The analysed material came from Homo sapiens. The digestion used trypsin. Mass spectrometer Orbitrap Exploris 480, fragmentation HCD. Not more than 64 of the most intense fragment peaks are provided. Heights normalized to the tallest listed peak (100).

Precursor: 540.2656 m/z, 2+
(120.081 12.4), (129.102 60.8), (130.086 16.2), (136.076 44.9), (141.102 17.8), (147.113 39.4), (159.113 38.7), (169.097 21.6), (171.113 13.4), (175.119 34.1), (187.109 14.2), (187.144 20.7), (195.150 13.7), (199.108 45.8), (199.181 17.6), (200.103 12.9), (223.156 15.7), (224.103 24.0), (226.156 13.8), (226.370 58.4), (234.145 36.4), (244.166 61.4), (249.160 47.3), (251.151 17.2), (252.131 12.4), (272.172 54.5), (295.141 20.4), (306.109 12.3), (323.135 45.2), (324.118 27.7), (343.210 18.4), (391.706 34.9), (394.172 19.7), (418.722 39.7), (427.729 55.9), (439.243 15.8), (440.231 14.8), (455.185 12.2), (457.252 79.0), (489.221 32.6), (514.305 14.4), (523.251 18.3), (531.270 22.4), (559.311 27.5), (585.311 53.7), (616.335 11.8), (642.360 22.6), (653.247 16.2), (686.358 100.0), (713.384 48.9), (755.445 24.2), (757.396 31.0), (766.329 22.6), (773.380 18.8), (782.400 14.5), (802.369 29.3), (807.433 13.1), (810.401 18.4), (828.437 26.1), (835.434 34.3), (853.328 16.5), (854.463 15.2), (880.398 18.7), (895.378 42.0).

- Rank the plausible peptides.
  [-17.0265]-QNPATQNAPR - 99%

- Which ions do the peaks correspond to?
  686.358 y6+; 457.252 y4+; 427.729 y8++; 272.172 y2+; 585.311 y5+; 323.135 b3+; 418.722 y8-H2O++; 175.119 y1+; 757.396 y7+; 295.141 a3+; 394.172 b4+; 343.210 y3+; 439.243 y4-H2O+; 306.109 b3-NH3+

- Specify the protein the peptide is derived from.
  Unconventional myosin-XVIIIa (MYO18A, Q92614), residues 951 to 960.

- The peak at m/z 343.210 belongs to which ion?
  The peak at m/z 343.210 is y3+: the last 3 residues (APR), charge 1+.

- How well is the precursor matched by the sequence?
  A theoretical m/z of 540.2651 puts the error at +1.0 ppm.